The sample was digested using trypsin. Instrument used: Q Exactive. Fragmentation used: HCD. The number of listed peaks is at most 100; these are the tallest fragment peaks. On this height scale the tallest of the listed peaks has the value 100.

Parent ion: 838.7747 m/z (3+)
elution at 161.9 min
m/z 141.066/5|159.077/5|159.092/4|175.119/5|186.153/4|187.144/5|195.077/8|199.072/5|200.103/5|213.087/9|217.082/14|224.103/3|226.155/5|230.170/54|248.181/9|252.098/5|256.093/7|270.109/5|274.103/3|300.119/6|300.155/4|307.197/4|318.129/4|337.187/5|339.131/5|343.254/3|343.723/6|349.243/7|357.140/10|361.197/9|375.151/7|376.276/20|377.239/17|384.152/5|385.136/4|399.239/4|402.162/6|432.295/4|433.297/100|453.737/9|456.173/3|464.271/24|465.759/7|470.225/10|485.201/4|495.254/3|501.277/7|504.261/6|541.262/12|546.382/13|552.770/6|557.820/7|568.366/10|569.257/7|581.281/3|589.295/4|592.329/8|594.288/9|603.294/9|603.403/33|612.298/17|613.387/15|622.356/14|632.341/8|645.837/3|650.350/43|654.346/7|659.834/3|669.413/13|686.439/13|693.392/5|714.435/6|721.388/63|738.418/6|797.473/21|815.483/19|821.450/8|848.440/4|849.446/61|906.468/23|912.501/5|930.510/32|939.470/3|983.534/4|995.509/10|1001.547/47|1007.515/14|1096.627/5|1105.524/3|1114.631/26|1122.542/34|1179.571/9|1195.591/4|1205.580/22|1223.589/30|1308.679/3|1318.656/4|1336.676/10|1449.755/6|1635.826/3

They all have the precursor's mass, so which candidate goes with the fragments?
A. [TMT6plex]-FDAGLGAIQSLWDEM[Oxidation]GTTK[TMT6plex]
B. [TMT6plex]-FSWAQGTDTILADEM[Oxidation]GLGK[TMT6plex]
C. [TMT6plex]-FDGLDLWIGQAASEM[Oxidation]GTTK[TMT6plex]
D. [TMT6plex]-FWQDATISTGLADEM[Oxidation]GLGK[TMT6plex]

B, peptide [TMT6plex]-FSWAQGTDTILADEM[Oxidation]GLGK[TMT6plex]. Matches (b and y ions) = 2 for A, 16 for B, 2 for C and 8 for D.

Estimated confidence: highly likely
Fragment annotation: y1 376.276, y2 433.297, y3 546.382, y4 603.403, b1 377.239, b2 464.271, b3 650.350, b4 721.388, b5 849.446, b6 906.468, b7 1007.515, b8 1122.542, b9 1223.589, b10 1336.676, b11 1449.755, b13 1635.826, y5-CH4SO 686.439, y6-CH4SO 815.483, y7-CH4SO 930.510, y8-CH4SO 1001.547, y9-CH4SO 1114.631, b3-H2O 632.341, b8-NH3 1105.524, b9-H2O 1205.580, b10-H2O 1318.656, a1 349.243, a3 622.356, a4 693.392, a5 821.450, a9 1195.591, a10 1308.679, int. GT-H2O 141.066, int. GT 159.077, int. TD-H2O 199.072, int. AQ 200.103, int. TD 217.082, int. GTD-H2O 256.093, int. GTD 274.103, int. TDT-H2O 300.119, int. LAD 300.155, int. TDT 318.129, int. GTDT 375.151, int. QGTD 402.162, immonium W 159.092, whole tag 230.170